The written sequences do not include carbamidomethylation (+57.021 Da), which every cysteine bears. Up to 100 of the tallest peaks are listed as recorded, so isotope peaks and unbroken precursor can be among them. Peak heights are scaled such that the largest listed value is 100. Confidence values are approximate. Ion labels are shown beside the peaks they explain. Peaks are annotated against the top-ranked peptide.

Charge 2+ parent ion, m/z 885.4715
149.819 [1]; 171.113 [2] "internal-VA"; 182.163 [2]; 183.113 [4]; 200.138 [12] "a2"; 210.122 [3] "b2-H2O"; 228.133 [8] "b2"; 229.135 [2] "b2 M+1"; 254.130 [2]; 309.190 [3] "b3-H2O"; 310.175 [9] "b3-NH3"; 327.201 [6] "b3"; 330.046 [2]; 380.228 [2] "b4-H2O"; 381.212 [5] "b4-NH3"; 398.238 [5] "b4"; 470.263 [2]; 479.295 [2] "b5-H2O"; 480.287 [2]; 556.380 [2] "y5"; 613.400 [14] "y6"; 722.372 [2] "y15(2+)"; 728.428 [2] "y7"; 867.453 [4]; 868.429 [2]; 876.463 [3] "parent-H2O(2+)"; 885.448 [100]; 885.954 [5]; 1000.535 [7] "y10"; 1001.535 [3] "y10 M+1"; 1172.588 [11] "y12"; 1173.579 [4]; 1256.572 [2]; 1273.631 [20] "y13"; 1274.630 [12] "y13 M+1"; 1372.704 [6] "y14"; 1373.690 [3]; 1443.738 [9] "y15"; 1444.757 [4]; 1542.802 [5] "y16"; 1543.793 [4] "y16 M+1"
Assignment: QVVAVTGDGTNDGPALKK (firm)
Elemental formula: C75H128N22O27 | Mass error: -2.0 ppm | Share of listed intensity explained: 54% | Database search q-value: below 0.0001 | Residues whose order the peaks leave open: Q1-V2, G7-D8, G9-N11, P14-K18

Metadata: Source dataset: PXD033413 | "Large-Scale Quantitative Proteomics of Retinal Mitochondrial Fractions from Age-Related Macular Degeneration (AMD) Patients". organism=Homo sapiens. Sample conditions: material: retinal pigment epithelium, organelle-enriched fraction; clinical group: early AMD (Minnesota Grading System stage 2). Enzymatic digestion was performed using trypsin. Which instrument? Orbitrap Fusion Lumos.